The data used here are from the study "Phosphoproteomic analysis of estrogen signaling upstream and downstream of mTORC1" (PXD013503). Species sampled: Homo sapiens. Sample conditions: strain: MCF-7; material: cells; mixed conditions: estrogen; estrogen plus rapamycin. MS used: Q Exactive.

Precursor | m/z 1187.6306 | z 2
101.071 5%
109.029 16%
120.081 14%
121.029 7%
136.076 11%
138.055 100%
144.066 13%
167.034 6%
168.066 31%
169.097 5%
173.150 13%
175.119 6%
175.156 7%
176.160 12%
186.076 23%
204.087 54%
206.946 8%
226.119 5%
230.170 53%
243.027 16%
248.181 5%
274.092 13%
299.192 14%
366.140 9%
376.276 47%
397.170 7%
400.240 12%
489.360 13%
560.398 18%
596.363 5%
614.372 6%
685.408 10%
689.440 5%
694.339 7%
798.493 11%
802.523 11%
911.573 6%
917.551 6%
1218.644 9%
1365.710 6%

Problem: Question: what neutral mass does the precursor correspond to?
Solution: In daltons, 2373.247, from (m/z − 1.00728) × 2.

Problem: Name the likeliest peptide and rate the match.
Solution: (+229.16)-S(+79.97)TITALLFGEDDLEALK(+229.16)
Reliability: 98%

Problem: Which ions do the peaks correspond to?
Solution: 376.28 y1, 489.36 y2, 560.40 y3, 689.44 y4, 802.52 y5, 917.55 y6, 1218.64 y9, 1365.71 y10, 397.17 b1, 400.24 b2-H3PO4, 614.37 b4-H3PO4, 694.34 b4-H2O, 685.41 b5-H3PO4, 798.49 b6-H3PO4, 911.57 b7-H3PO4, 120.08 Imm-F, 230.17 cleaved tag

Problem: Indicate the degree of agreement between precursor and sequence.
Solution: The calculated m/z comes out at 1187.6316, for an error of -0.8 ppm.